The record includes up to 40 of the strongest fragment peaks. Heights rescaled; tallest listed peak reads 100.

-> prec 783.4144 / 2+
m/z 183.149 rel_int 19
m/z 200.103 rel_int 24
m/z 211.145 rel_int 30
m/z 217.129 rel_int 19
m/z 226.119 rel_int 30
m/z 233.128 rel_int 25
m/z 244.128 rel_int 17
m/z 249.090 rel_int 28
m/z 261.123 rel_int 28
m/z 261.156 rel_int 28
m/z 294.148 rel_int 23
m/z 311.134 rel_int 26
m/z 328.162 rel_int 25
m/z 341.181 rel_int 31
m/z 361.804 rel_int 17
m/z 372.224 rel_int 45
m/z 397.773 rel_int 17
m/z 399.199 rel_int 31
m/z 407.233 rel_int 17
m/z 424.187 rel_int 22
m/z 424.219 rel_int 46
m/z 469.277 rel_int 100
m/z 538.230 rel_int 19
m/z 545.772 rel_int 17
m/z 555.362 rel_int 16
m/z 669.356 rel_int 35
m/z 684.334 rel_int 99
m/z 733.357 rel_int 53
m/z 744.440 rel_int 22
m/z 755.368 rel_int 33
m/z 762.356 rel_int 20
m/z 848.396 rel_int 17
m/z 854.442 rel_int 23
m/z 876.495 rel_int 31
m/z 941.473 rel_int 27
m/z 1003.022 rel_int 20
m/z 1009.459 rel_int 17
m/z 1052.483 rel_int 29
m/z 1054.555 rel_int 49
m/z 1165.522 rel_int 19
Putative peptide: AGAQAILSVAPYYNK
Confidence in the match: 0.90
PTMs: none | Calculated mass: 1564.8249 Da | Precursor error: -6.8 ppm | Intensity explained: 39% | Backbone bonds with an ion: 10 of 14 | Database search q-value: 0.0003 | Precursor neutral mass: 1564.814 Da | Residues whose order the peaks leave open: A1-A3, P11-Y12, N14-K15
Marked peaks: 684.33 [y_5] | 1054.56 [y_9] | 424.22 [y_3] | 755.37 [y_6] | 399.20 [b_5] | 261.16 [y_2] | 941.47 [y_8] | 311.13 [b_4-NH3] | 328.16 [b_4] | 200.10 [b_3] | 854.44 [y_7] | 424.19 [internal-PYY] | 538.23 [internal-PYYN] | 244.13 [y_2-NH3]

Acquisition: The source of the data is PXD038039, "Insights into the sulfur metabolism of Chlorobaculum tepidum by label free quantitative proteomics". Sample from Chlorobaculum tepidum TLS. Experimental condition: material: whole cell lysate; time: 40 hours post incubation. Peptides were generated by digestion with trypsin. How were the ions fragmented? By HCD.